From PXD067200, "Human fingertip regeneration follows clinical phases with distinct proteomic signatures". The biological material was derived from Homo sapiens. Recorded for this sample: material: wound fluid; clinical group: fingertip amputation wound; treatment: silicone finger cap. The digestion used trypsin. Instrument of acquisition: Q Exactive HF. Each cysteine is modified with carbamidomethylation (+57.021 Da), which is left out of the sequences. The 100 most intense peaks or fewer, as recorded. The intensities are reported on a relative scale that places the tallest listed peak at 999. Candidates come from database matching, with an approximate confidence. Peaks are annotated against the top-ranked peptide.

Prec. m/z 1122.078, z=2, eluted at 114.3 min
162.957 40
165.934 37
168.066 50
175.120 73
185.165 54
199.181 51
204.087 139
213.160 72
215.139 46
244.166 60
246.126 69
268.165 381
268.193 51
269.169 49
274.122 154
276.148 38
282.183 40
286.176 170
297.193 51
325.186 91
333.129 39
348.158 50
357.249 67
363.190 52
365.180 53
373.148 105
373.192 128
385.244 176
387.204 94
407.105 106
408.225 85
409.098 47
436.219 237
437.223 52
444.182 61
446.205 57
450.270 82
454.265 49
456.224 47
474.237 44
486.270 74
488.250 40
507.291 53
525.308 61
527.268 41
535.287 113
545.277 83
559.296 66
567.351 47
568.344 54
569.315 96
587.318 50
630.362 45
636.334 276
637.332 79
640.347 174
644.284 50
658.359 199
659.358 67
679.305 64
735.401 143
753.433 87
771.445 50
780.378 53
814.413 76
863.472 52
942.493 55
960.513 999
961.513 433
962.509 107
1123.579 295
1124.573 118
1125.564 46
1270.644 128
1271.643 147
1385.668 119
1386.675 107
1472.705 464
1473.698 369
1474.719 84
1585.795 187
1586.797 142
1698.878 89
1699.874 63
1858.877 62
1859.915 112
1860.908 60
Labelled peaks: 365.18 y(2) +W(diox)K, 436.22 y(3) +A, 535.29 y(4) +V, 636.33 y(5) +T, 735.40 y(6) +V, 863.47 y(8) +GA, 960.51 y(9) +P, 1270.64 y(11) +FY, 1385.67 y(12) +D, 1472.71 y(13) +S, 1585.80 y(14) +I, 1698.88 y(15) +L, 1858.88 y(16) +C, 286.18 b(3) +ATL, 385.24 b(4) +V, 545.28 b(5) +C, 658.36 b(6) +L, 771.45 b(7) +I, 348.16 y(2)-NH3, 942.49 y(9)-H2O, 268.17 b(3)-H2O, 527.27 b(5)-H2O, 640.35 b(6)-H2O, 753.43 b(7)-H2O, 357.25 a(4), 630.36 a(6), 185.17 internal LV-CO, 213.16 internal LV, 215.14 internal TL, 246.13 internal CL-CO, 274.12 internal CL, 325.19 internal PGAV, 373.19 internal LVC, 387.20 internal CLI, 474.24 internal TLVC, 269.17 b(3)-H2O iso1, 437.22 y(3) iso1, 637.33 y(5) iso1, 659.36 b(6) iso1, 961.51 y(9) iso1, 962.51 y(9) iso2, 1271.64 y(11) iso1, 1386.68 y(12) iso1, 1473.70 y(13) iso1, 1586.80 y(14) iso1, 1699.87 y(15) iso1
Proposed sequence: ATLVCLISDFYPGAVTVAW(diox)K - 90%
Formula: C104H159N23O30S; Theoretical neutral mass: 2242.1344 Da; Share of listed intensity explained: 71%; Cleavages seen: 14 of 19; Neutral mass: 2242.141 Da; Order not fixed by the main ion series: A1-L3, F10-Y11, G13-A14, W19-K20